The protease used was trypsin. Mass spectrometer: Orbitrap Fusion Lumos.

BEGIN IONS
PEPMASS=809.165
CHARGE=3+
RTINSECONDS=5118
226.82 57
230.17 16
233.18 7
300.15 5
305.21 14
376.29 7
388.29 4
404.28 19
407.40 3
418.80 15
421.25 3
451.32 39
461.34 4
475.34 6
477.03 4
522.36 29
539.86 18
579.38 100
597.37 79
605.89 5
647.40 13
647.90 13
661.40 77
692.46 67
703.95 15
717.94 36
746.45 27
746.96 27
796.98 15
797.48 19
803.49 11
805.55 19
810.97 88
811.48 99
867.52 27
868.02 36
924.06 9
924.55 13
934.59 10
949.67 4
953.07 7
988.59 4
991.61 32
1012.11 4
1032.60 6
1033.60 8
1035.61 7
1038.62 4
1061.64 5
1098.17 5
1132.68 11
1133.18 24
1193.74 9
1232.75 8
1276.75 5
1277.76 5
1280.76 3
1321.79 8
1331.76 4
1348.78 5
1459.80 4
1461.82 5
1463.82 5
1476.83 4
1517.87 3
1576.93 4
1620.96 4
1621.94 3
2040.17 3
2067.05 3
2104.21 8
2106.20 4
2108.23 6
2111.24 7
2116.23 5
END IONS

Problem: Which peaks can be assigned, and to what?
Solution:
- int IGE, 300.15
- intact tag, 305.21
- a1+, 376.29
- b1+, 404.28
- b2++, 418.80
- y1+, 451.32
- b3++, 475.34
- y2+, 522.36
- b4++, 539.86
- y3+, 579.38
- b5++, 597.37
- b6++, 661.40
- y4+, 692.46
- b7++, 717.94
- b8++, 746.45
- b8++ isotope, 746.96
- parent-NH3+++, 803.49
- y5+, 805.55
- b9++, 810.97
- b9++ isotope, 811.48
- b10++, 867.52
- b10++ isotope, 868.02
- b11++, 924.06
- b11++ isotope, 924.55
- y6+, 934.59
- b3+, 949.67
- y7+, 991.61
- b5+, 1193.74
- y9+, 1232.75
- b6+, 1321.79
- y11-NH3+, 1459.80
- y11+, 1476.83

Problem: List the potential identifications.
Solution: (+304.21)-VK(+304.21)IEDQIGEILGAK(+304.21)
P(correct): 99%

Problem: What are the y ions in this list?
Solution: y1, y2, y3, y4, y5, y6, y7, y9 and y11.